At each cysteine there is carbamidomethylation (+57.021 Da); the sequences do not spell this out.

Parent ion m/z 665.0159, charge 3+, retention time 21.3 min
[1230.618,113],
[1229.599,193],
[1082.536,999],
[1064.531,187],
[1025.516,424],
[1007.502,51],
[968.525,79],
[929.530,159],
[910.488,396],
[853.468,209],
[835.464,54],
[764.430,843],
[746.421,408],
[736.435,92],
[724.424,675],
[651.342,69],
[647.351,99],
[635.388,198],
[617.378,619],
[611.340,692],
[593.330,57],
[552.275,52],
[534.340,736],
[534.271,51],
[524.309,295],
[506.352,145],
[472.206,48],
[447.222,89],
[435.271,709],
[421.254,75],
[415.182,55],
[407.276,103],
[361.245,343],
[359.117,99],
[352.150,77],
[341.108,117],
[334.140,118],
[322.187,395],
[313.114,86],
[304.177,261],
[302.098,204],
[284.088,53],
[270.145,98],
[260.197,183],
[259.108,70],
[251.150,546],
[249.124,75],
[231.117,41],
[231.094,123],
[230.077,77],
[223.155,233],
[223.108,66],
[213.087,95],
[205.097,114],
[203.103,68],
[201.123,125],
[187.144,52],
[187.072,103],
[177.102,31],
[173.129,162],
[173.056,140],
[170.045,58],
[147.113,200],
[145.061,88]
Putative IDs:
1) HLALVTEFGN[Deamidated]GELSYTLK - very strong, 99%
PTMs: deamidation on N10 | Molecular formula: C91H141N21O29 | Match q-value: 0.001 | Source protein: Cytotoxin associated protein A (cagA, Q14U67) | Taxon: Helicobacter pylori | Order taken from the database: H1-L2
Peak identities: 145.061 -> int(GN[Deamidated]-CO), 147.113 -> y1, 173.056 -> int(GN[Deamidated]), 173.129 -> int(VT-CO), 177.102 -> int(FG-CO), 187.072 -> int(GE), 201.123 -> int(VT), 205.097 -> int(FG), 223.155 -> a2, 230.077 -> int(GN[Deamidated]G), 251.150 -> b2, 260.197 -> y2, 284.088 -> int(N[Deamidated]GE-H2O), 302.098 -> int(N[Deamidated]GE), 304.177 -> b3-H2O, 322.187 -> b3, 334.140 -> int(EFG), 352.150 -> int(SYT), 359.117 -> int(GN[Deamidated]GE), 361.245 -> y3, 407.276 -> a4, 415.182 -> int(N[Deamidated]GEL), 435.271 -> b4, 524.309 -> y4, 534.340 -> b5, 593.330 -> y5-H2O, 611.340 -> y5, 617.378 -> b6-H2O, 635.388 -> b6, 724.424 -> y6, 736.435 -> a7, 746.421 -> b7-H2O, 764.430 -> b7, 835.464 -> y7-H2O, 853.468 -> y7, 910.488 -> y8, 968.525 -> b9, 1007.502 -> y9-H2O, 1025.516 -> y9, 1064.531 -> y10-H2O, 1082.536 -> y10, 1229.599 -> y11

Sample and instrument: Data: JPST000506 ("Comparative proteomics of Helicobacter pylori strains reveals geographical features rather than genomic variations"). Recorded for this sample: organism: Helicobacter pylori. The sample was digested using trypsin.